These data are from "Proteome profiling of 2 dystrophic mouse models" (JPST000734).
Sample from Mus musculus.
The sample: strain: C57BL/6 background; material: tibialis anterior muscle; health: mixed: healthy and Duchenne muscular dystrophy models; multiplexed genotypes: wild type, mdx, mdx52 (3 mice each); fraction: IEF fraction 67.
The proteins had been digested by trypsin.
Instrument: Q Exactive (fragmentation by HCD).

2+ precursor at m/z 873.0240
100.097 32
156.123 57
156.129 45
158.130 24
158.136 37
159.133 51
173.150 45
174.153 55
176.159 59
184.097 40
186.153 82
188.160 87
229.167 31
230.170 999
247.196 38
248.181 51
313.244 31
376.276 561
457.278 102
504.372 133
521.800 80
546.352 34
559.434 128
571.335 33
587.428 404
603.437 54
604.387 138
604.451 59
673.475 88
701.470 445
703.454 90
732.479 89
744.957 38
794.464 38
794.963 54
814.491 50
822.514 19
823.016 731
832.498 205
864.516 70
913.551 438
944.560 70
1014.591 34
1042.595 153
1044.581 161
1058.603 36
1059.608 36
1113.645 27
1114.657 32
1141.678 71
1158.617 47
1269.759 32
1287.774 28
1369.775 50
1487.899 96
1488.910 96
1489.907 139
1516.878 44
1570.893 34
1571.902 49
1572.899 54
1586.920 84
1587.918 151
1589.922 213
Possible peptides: {"[TMT6plex]-K[TMT6plex]NPDEVK[Succinyl]K[TMT6plex]": "probable, 90%"}
Chemical formula: C69[13C]12H136N15[15N]3O23
Calculated monoisotopic mass: 1744.0339 Da
Precursor error: -0.3 ppm
Matched intensity: 56%
Cleavages seen: 6 of 7
Source protein: Parvalbumin alpha (Pvalb, P32848)
Location: 39-46
Protein's organism: Mus musculus
Neutral mass: 1744.033 Da
Order taken from the database: P3-D4
Ion assignments: 230.170 (intact tag) | 376.276 (y_1) | 457.278 (b_4^2) | 521.800 (b_5^2) | 559.434 (a_1) | 571.335 (b_6^2) | 587.428 (b_1) | 604.387 (y_2) | 673.475 (a_2) | 701.470 (b_2) | 703.454 (y_3) | 814.491 (y_4-H2O) | 832.498 (y_4) | 864.516 (p-NH3^2) | 913.551 (b_4) | 1042.595 (b_5) | 1044.581 (y_6) | 1158.617 (y_7) | 1369.775 (b_7)